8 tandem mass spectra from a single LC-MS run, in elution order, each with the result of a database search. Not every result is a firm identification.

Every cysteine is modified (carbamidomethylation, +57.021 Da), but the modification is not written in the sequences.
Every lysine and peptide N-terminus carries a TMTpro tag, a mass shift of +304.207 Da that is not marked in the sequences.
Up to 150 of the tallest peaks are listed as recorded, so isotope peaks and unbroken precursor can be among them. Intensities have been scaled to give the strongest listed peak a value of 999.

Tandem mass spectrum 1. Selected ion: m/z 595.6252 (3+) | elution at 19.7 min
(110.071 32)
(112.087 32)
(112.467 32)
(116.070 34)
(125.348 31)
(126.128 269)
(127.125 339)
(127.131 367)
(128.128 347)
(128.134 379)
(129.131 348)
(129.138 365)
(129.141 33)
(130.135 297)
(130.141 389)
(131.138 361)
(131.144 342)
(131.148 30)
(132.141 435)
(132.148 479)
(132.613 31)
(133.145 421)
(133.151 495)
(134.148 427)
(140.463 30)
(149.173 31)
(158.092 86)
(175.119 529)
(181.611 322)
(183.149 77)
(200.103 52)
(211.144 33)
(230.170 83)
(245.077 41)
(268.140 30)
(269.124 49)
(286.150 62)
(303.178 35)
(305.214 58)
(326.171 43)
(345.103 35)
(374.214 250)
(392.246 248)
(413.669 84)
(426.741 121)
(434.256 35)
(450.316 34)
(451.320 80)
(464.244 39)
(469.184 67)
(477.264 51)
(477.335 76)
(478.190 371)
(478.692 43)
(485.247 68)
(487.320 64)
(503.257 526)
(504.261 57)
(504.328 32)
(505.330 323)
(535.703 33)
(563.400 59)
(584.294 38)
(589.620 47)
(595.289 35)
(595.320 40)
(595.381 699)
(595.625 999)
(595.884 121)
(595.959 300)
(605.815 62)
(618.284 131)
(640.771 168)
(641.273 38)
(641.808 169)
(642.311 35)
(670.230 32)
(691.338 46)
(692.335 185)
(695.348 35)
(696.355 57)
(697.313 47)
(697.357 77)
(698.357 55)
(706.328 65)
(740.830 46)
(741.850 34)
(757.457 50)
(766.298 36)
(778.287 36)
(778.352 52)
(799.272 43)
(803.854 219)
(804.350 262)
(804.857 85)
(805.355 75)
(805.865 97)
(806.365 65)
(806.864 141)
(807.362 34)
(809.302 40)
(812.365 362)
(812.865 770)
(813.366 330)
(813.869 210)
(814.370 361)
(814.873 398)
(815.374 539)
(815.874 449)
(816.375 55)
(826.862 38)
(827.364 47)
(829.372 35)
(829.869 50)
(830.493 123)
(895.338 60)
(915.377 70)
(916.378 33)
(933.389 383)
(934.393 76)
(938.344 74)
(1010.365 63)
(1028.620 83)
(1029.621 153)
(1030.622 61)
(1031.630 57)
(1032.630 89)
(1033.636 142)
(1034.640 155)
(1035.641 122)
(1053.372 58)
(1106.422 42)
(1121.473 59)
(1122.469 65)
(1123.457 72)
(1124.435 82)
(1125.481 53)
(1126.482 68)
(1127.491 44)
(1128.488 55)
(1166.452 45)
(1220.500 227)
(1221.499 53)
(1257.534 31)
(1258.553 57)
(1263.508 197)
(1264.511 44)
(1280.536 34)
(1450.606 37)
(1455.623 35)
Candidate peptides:
#1 SIPLDEGEDEAQR with a sodium ion in place of a proton (+21.982 Da) (unlocalised)	very likely, 90%
Assignments:
112.087	imm(R-NH3)
126.128	tag reporter
127.125	tag reporter
127.131	tag reporter
128.128	tag reporter
128.134	tag reporter
129.131	tag reporter
129.138	tag reporter
129.141	tag reporter
130.135	tag reporter
130.141	tag reporter
131.138	tag reporter
131.144	tag reporter
131.148	tag reporter
132.141	tag reporter
132.148	tag reporter
133.145	tag reporter
133.151	tag reporter
134.148	tag reporter
158.092	y1-NH3
175.119	y1
286.150	y2-NH3
303.178	y2
305.214	whole tag
374.214	y3
392.246	b1
477.335	a2
485.247	y4-H2O
487.320	b2-H2O
503.257	y4
504.261	y4 13C
505.330	b2
535.703	y9++
589.620	p-H2O+++
595.625	p+++
595.959	p+++ 13C
618.284	y5
640.771	y11++
641.273	y11++ 13C
697.313	y12++
804.350	y7
805.355	y7 13C
806.365	y7 13C2
807.362	y7 13C3
915.377	y8-H2O
916.378	y8-H2O 13C
933.389	y8
934.393	y8 13C
1053.372	y9-NH3
1166.452	y10-NH3
1263.508	y11-NH3
1264.511	y11-NH3 13C
1280.536	y11

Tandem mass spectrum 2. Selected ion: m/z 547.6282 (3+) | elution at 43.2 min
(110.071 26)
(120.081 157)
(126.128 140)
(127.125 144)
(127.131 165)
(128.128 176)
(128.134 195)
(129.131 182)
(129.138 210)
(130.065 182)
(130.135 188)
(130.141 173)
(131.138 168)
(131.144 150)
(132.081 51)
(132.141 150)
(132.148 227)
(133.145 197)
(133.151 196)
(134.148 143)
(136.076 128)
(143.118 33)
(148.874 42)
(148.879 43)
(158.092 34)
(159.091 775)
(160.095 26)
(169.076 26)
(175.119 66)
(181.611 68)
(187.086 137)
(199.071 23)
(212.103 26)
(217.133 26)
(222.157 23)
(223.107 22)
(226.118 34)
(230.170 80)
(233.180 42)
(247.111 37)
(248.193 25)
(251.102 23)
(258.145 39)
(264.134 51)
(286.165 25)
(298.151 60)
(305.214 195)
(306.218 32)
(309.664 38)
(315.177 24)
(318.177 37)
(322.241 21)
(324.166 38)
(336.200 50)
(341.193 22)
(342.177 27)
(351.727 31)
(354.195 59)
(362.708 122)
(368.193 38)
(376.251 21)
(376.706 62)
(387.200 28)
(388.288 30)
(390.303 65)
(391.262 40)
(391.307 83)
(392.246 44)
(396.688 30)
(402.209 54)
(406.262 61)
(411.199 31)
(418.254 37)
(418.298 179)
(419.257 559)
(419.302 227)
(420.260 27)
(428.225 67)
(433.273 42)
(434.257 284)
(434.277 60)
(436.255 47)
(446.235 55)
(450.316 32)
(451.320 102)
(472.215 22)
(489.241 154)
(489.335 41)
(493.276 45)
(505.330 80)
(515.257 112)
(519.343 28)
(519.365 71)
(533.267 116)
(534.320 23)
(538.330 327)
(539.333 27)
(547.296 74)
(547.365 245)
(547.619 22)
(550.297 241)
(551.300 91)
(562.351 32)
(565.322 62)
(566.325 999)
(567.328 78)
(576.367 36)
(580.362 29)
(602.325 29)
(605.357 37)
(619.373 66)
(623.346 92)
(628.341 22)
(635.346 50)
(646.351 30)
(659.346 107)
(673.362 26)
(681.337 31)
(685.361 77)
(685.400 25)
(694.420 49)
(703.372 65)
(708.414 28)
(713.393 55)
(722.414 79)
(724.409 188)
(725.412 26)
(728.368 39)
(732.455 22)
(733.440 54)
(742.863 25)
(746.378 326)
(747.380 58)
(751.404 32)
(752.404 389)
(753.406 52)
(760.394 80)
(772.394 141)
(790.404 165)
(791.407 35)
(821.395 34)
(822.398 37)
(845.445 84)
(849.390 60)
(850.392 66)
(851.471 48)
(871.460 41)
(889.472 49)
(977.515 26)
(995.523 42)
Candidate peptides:
#1 NFWVSGLSST(-18.01)TR	toss-up, 40%
#2 NFWVSGLSSTT(-18.01)R	toss-up, 40%
#3 something unlisted	long shot, 20%
Assignments under the best match:
120.081	imm(F)
126.128	tag reporter
127.125	tag reporter
127.131	tag reporter
128.128	tag reporter
128.134	tag reporter
129.131	tag reporter
129.138	tag reporter
130.135	tag reporter
130.141	tag reporter
131.138	tag reporter
131.144	tag reporter
132.141	tag reporter
132.148	tag reporter
133.145	tag reporter
133.151	tag reporter
134.148	tag reporter
158.092	y1-NH3
159.091	imm(W)
160.095	imm(W) 13C
175.119	y1
258.145	internal SGL
305.214	whole tag
306.218	whole tag 13C
341.193	y3-H2O
342.177	y3-NH3
391.262	a1
419.257	b1
420.260	b1 13C
428.225	y4-H2O
446.235	y4
515.257	y5-H2O
533.267	y5
538.330	a2
539.333	a2 13C
566.325	b2
567.328	b2 13C
628.341	y6-H2O
646.351	y6
685.361	y7-H2O
703.372	y7
724.409	a3
725.412	a3 13C
752.404	b3
753.406	b3 13C
772.394	y8-H2O
790.404	y8
791.407	y8 13C
851.471	b4
871.460	y9-H2O
889.472	y9
977.515	b6-H2O
995.523	b6

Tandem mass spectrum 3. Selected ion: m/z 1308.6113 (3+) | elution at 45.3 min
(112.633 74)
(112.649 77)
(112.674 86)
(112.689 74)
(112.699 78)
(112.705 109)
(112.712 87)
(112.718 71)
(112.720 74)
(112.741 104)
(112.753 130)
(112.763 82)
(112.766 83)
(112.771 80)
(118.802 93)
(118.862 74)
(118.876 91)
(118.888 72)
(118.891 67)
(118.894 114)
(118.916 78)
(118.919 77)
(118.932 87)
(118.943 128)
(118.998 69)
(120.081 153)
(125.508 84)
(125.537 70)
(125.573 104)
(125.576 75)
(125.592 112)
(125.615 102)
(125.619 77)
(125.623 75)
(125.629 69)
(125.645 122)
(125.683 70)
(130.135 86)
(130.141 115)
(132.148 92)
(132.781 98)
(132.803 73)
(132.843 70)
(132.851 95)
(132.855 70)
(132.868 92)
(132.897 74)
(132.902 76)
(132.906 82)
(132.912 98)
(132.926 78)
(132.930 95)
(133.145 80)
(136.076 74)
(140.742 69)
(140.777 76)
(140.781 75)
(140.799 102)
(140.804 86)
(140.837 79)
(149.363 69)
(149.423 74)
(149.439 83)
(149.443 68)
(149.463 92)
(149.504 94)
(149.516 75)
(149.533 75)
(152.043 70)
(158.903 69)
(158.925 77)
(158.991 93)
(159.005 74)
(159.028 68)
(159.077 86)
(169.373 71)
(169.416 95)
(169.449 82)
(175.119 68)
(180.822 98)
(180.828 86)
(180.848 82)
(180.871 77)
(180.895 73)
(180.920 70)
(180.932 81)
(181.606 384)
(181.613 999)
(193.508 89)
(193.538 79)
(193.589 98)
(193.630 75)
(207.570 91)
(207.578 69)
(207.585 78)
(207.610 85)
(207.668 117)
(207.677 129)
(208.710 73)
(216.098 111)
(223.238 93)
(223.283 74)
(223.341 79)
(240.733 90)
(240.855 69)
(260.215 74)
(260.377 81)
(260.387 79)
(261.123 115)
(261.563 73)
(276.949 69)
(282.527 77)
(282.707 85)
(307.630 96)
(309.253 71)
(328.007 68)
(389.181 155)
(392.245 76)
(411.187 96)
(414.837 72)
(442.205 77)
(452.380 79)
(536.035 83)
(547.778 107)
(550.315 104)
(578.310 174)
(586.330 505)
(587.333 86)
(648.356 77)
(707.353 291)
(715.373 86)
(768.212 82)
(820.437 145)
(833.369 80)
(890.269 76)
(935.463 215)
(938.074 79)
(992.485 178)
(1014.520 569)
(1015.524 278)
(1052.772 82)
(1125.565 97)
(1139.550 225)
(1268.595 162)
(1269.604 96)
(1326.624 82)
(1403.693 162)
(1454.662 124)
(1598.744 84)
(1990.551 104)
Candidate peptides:
#1 SGEELDGFEGEASSTSMISGASSPYQPTTEPVSQR with an M+1 precursor	very likely, 90%
Modified residues: only the fixed ones; Molecular formula: C158[13C]7H257N41[15N]2O65S; Share of listed intensity explained: 27%
Assignments:
120.081	imm(F)
130.135	tag reporter
130.141	tag reporter
132.148	tag reporter
133.145	tag reporter
136.076	imm(Y)
175.119	y1
216.098	internal SGA
389.181	internal PYQ
392.245	b1
550.315	a3
578.310	b3
586.330	y5
587.333	y5 13C
707.353	b4
715.373	y6
820.437	b5
935.463	b6
992.485	b7
1014.520	y9
1015.524	y9 13C
1139.550	b8
1268.595	b9
1269.604	b9 13C
1454.662	b11

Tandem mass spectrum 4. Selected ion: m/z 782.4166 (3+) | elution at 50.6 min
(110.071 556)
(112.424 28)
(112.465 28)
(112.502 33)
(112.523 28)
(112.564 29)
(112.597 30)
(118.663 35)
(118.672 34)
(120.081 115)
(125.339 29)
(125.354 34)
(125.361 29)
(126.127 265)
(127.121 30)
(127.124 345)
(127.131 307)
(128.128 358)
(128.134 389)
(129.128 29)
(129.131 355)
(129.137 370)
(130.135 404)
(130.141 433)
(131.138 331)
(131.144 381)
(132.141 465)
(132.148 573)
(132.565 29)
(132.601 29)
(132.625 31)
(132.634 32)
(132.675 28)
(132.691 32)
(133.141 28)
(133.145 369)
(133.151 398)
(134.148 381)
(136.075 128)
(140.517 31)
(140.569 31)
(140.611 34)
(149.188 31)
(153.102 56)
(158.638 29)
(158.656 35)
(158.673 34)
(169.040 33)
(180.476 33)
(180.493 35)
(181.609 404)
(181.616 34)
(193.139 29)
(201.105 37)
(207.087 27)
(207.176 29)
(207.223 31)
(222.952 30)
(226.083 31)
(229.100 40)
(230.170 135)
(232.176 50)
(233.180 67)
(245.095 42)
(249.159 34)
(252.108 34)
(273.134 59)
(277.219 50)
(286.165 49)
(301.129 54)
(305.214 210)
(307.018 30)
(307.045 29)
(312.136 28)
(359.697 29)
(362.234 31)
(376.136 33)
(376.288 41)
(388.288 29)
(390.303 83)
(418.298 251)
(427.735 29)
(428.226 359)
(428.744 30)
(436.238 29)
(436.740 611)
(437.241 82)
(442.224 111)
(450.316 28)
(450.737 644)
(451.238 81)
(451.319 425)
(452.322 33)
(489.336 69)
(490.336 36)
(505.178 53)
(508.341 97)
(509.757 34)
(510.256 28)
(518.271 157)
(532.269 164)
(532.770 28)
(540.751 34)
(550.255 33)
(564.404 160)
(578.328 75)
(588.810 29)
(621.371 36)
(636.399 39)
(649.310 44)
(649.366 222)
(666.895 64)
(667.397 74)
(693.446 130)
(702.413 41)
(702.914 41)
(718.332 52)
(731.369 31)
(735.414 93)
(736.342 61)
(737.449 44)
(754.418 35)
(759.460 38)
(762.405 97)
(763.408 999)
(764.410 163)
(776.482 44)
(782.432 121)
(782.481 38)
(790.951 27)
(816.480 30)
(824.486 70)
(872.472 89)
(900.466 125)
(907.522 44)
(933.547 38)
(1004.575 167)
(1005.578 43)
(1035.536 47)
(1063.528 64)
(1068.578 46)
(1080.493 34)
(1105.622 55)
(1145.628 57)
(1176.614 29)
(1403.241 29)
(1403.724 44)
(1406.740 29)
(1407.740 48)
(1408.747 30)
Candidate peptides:
#1 ICANHYITPM(+15.99)MELK	very likely, 95%
Modified residues: oxidation on M10; Molecular formula: C91[13C]14H171N21[15N]4O28S3; Precursor mass error: +1.8 ppm; Share of listed intensity explained: 70%
Assignments:
110.071	imm(H)
126.127	tag reporter
127.121	tag reporter
127.124	tag reporter
127.131	tag reporter
128.128	tag reporter
128.134	tag reporter
129.128	tag reporter
129.131	tag reporter
129.137	tag reporter
130.135	tag reporter
130.141	tag reporter
131.138	tag reporter
131.144	tag reporter
132.141	tag reporter
132.148	tag reporter
133.141	tag reporter
133.145	tag reporter
133.151	tag reporter
134.148	tag reporter
136.075	imm(Y)
245.095	internal PM(+15.99)
252.108	internal NH
273.134	internal HY-CO
301.129	internal HY
305.214	whole tag
376.136	internal PM(+15.99)M
390.303	a1
418.298	b1
442.224	b5-NH3++
450.737	b5++
451.238	b5++ 13C
451.319	y1
452.322	y1 13C
505.178	internal PM(+15.99)ME
532.269	b6++
532.770	b6++ 13C
564.404	y2
578.328	b2
588.810	b7++
621.371	a3
649.366	b3
693.446	y3
735.414	a4
763.408	b4
764.410	b4 13C
824.486	y4
872.472	a5
900.466	b5
907.522	y5-CH4SO
1004.575	y6-CH4SO
1005.578	y6-CH4SO 13C
1035.536	a6
1063.528	b6
1068.578	y6
1105.622	y7-CH4SO
1176.614	b7

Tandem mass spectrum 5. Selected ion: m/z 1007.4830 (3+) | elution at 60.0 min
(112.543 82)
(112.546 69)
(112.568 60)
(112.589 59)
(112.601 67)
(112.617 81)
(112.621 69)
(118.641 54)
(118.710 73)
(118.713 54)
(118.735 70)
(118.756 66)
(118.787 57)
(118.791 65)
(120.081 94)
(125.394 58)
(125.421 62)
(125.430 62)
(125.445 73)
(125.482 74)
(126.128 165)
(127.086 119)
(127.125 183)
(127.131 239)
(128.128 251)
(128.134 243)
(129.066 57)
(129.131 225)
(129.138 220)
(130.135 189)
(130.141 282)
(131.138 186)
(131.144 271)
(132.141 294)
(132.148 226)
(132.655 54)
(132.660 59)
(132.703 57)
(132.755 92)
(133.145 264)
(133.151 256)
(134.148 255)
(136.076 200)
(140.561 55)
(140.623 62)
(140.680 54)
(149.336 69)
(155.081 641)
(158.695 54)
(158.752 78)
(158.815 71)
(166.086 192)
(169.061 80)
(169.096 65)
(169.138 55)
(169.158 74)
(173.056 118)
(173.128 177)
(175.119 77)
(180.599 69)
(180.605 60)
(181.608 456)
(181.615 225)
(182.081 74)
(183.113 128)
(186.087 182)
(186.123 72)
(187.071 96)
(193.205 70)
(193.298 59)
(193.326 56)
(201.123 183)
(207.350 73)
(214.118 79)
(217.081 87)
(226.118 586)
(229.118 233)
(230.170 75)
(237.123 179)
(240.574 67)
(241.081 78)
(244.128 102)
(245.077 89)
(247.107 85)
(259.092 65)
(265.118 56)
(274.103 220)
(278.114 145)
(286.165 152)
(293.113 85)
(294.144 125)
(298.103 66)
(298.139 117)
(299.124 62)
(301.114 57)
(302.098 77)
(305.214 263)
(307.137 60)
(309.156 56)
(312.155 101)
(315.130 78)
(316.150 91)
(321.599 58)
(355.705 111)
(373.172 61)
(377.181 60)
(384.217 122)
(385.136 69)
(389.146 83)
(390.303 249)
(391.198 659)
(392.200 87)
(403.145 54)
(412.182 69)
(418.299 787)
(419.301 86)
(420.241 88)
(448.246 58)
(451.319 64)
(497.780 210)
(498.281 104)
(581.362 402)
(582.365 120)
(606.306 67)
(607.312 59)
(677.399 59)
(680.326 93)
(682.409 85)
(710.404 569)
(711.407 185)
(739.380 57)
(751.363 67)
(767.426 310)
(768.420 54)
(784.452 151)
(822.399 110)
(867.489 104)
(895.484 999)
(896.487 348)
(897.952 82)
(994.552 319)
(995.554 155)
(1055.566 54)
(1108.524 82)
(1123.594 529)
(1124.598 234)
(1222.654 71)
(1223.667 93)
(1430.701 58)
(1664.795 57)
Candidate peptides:
#1 IYEGQVEVTGDEYNVESIDGQPGAF	near certain, 99%
Modified residues: only the fixed ones; Molecular formula: C127[13C]7H199N29[15N]2O48; Precursor mass error: +0.4 ppm; Share of listed intensity explained: 58%
Assignments:
120.081	imm(F)
126.128	tag reporter
127.125	tag reporter
127.131	tag reporter
128.128	tag reporter
128.134	tag reporter
129.131	tag reporter
129.138	tag reporter
130.135	tag reporter
130.141	tag reporter
131.138	tag reporter
131.144	tag reporter
132.141	tag reporter
132.148	tag reporter
133.145	tag reporter
133.151	tag reporter
134.148	tag reporter
136.076	imm(Y)
166.086	y1
226.118	internal PGA
237.123	y2
274.103	internal TGD
294.144	y3
298.139	internal VES-H2O
301.114	internal DGQ
302.098	internal GDE
305.214	whole tag
315.130	internal EGQ
316.150	internal VES
373.172	internal VTGD
377.181	internal YNV
390.303	a1
391.198	y4
392.200	y4 13C
403.145	internal TGDE
418.299	b1
419.301	b1 13C
581.362	b2
582.365	b2 13C
682.409	a3
710.404	b3
711.407	b3 13C
767.426	b4
867.489	a5
895.484	b5
896.487	b5 13C
994.552	b6
995.554	b6 13C
1123.594	b7
1124.598	b7 13C
1222.654	b8
1223.667	b8 13C

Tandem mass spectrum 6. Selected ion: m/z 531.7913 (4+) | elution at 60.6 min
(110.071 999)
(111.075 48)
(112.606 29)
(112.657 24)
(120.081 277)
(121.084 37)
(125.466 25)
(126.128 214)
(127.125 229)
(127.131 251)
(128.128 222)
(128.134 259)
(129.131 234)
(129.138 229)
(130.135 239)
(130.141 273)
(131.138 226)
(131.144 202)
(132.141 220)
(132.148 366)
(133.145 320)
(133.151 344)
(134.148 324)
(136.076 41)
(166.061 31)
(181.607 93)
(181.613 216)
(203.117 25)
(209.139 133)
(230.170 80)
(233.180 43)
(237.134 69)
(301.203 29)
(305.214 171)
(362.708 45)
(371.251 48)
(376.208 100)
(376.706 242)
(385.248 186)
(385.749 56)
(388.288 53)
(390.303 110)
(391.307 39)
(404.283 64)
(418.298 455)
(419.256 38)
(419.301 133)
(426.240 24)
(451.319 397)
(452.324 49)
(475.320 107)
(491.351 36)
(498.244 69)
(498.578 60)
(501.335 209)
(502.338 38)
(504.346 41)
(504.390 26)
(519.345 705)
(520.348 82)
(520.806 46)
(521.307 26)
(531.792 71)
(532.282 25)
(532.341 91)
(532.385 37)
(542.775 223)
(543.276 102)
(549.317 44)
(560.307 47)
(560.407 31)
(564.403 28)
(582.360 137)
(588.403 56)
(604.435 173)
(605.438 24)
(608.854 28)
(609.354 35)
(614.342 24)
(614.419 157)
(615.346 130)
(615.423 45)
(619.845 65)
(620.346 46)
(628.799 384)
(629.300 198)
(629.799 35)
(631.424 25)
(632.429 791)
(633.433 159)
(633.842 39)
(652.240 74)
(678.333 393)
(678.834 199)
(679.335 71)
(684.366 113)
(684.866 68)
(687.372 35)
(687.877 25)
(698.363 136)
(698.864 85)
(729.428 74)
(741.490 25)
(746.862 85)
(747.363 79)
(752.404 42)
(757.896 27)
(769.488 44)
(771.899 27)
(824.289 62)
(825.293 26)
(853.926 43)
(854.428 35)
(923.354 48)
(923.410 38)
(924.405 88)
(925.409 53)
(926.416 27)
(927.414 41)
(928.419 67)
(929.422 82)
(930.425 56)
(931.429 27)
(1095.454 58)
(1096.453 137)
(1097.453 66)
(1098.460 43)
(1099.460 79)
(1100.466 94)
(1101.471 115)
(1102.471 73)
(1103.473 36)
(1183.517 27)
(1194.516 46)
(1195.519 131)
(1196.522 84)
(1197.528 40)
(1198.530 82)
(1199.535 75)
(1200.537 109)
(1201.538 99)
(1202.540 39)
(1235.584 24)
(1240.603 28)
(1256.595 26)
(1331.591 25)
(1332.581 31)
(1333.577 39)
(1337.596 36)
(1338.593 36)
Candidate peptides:
#1 LTLHVGDGFEFMK + a sodium ion in place of a proton (+21.982 Da) (site open)	very likely, 90%
Assignments:
110.071	imm(H)
111.075	imm(H) 13C
120.081	imm(F)
121.084	imm(F) 13C
126.128	tag reporter
127.125	tag reporter
127.131	tag reporter
128.128	tag reporter
128.134	tag reporter
129.131	tag reporter
129.138	tag reporter
130.135	tag reporter
130.141	tag reporter
131.138	tag reporter
131.144	tag reporter
132.141	tag reporter
132.148	tag reporter
133.145	tag reporter
133.151	tag reporter
134.148	tag reporter
209.139	internal HV-CO
237.134	internal HV
305.214	whole tag
385.248	b4++
385.749	b4++ 13C
390.303	a1
391.307	a1 13C
418.298	b1
419.301	b1 13C
451.319	y1
452.324	y1 13C
491.351	a2
498.244	y10+++
498.578	y10+++ 13C
501.335	b2-H2O
502.338	b2-H2O 13C
519.345	b2
520.348	b2 13C
520.806	b7++
521.307	b7++ 13C
531.792	p++++
542.775	y6++
543.276	y6++ 13C
549.317	b8++
582.360	y2
604.435	a3
605.438	a3 13C
614.419	b3-H2O
615.423	b3-H2O 13C
628.799	y8++
629.300	y8++ 13C
629.799	y8++ 13C2
632.429	b3
633.433	b3 13C
678.333	y9++
678.834	y9++ 13C
679.335	y9++ 13C2
698.363	b10++
698.864	b10++ 13C
729.428	y3
741.490	a4
746.862	y10++
747.363	y10++ 13C
769.488	b4
771.899	b11++
853.926	y12++
854.428	y12++ 13C
1256.595	y8

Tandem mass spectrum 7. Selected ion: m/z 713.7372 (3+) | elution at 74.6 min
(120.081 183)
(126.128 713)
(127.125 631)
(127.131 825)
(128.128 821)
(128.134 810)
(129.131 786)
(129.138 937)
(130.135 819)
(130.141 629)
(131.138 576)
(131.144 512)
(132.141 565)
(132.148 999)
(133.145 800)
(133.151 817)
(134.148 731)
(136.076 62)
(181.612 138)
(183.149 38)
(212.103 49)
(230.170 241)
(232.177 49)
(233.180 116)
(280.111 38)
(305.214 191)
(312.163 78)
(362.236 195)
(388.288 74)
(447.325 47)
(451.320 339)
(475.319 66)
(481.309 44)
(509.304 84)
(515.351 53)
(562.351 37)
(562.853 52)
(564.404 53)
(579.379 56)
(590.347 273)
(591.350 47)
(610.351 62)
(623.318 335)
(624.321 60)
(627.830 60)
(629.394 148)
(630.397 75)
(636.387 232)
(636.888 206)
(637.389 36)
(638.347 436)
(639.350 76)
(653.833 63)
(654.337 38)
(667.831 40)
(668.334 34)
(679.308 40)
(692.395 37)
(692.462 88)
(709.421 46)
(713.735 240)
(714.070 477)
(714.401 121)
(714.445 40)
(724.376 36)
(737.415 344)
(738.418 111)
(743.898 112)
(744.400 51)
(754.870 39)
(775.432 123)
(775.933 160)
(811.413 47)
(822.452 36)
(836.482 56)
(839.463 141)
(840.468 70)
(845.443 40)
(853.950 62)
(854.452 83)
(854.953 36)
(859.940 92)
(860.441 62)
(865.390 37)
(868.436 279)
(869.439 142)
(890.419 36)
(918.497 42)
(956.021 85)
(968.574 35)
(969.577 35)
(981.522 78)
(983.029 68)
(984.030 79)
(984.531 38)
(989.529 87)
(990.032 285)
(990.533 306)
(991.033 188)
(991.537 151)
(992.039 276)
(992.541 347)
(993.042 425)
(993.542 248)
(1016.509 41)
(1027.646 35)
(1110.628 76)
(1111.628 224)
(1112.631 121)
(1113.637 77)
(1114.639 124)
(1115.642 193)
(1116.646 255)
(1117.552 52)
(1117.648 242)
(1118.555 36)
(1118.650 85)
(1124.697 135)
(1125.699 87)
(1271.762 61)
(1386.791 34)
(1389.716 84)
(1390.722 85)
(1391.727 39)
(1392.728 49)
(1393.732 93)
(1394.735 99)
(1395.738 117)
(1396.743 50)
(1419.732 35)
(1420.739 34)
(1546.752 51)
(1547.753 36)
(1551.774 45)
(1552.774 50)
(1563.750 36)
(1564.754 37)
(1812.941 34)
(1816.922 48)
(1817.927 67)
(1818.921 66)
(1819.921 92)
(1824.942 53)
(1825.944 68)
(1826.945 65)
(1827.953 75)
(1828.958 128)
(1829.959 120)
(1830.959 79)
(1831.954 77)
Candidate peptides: unassigned

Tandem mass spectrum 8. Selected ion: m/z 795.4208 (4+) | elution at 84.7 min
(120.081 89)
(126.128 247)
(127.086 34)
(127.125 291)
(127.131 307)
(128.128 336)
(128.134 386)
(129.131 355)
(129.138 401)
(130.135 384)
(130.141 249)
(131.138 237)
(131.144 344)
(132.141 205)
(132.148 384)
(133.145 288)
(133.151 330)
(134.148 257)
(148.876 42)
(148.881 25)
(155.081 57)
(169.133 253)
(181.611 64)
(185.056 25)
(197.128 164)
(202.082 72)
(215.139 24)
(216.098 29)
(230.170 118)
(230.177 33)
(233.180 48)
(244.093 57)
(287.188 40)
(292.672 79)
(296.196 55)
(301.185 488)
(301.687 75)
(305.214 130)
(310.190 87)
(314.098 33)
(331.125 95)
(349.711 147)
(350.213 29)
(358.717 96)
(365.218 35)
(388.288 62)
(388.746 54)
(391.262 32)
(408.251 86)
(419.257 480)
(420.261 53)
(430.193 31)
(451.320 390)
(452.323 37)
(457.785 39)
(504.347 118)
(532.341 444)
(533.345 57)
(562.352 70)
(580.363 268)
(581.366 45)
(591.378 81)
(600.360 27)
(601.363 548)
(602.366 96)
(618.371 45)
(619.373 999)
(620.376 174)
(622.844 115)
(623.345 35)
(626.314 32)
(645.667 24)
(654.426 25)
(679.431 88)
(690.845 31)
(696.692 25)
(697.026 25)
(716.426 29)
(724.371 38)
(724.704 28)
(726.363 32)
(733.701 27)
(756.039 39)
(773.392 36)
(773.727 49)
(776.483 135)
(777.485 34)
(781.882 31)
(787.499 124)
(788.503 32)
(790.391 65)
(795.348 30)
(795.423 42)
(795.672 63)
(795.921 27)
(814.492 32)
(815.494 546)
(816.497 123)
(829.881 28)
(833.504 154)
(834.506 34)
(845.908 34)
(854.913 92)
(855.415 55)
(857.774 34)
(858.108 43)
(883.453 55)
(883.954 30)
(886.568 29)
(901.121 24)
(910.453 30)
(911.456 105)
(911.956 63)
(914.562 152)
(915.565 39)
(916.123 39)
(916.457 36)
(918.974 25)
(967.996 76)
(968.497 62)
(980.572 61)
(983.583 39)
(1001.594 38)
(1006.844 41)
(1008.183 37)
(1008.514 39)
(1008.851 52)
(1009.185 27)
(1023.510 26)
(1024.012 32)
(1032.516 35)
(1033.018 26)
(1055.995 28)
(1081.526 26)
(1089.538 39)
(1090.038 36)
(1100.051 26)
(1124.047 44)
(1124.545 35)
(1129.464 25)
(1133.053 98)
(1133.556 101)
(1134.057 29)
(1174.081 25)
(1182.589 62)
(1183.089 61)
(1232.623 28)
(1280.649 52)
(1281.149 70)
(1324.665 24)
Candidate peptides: no reliable match

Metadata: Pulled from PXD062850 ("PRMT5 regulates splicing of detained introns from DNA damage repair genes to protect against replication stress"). The biological source of the sample is Homo sapiens. Sample conditions: material: Merkel cell carcinoma cells. Peptides were generated by digestion with trypsin. Setup: Orbitrap Eclipse, HCD.